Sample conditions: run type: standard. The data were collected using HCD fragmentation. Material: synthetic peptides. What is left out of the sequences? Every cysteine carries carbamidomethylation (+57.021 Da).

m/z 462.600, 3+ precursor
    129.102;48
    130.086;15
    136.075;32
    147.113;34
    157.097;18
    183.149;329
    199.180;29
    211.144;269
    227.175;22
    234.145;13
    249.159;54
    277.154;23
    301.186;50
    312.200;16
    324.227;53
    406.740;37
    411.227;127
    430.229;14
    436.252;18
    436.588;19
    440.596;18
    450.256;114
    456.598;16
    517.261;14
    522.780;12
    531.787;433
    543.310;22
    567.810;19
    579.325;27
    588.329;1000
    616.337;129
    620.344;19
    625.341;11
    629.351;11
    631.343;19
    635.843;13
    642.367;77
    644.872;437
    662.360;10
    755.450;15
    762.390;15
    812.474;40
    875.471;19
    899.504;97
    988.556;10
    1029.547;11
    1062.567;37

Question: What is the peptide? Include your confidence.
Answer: PLIYSGLGRQPGK, almost certain, 99%

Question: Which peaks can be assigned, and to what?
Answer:
ion	m/z
y(1)	147.113
y(3)	301.186
y(6)	642.367
y(7)	755.450
y(8)	812.474
y(8)++	406.740
y(9)	899.504
y(9)++	450.256
y(10)	1062.567
y(10)++	531.787
y(11)++	588.329
y(12)++	644.872
b(2)	211.144
b(3)	324.227
b(6)	631.343
b(10)++	543.310
b(12)++	620.344
y(1)-H2O	129.102
y(1)-NH3	130.086
y(6)-NH3	625.341
y(10)-H2O++	522.780
y(11)-H2O++	579.325
a(2)	183.149
precursor-H2O+++	456.598
int. LI-CO	199.180
int. LI	227.175
int. IY-CO	249.159
int. IY	277.154
imm(Y)	136.075